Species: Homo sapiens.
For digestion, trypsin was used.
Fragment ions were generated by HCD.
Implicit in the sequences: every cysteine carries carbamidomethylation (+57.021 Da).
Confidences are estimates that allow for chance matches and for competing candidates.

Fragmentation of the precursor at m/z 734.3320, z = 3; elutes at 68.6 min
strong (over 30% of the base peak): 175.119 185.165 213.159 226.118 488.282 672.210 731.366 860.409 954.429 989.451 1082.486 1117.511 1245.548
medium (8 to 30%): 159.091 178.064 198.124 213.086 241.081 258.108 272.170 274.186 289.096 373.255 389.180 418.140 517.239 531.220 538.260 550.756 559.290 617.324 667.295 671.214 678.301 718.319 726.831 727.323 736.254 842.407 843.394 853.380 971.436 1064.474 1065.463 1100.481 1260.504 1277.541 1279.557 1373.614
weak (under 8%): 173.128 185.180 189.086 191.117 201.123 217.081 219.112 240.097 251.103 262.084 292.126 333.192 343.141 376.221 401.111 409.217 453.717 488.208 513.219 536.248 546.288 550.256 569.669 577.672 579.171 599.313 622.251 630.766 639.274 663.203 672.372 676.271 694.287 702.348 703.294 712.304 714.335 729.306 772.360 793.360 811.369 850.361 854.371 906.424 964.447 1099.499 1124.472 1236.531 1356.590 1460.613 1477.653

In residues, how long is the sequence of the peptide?
Residues: 18.

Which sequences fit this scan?
LVYSTCSLCQEENEDVVR (prob. 99%)

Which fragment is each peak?
860.41 = y7, 731.37 = y6, 185.17 = a2, 989.45 = y8, 1117.51 = y9, 488.28 = y4, 175.12 = y1, 213.16 = b2, 1277.54 = y10, 373.26 = y3, 617.32 = y5, 274.19 = y2, 1100.48 = y9-NH3, 289.10 = internal-CQ, 971.44 = y8-H2O, 258.11 = internal-QE, 531.22 = internal-LCQE, 1260.50 = y10-NH3, 418.14 = internal-CQE, 630.77 = y10-NH3²⁺, 1477.65 = y12, 550.26 = y9-H2O²⁺, 793.36 = b7-H2O, 189.09 = internal-ST, 811.37 = b7, 251.10 = internal-YS, 240.10 = internal-QE-H2O, 1099.50 = y9-H2O, 376.22 = b3, 714.34 = y6-NH3, 546.29 = b5-H2O, 639.27 = y10²⁺, 599.31 = y5-H2O, 262.08 = internal-TC, 201.12 = internal-SL, 173.13 = internal-SL-CO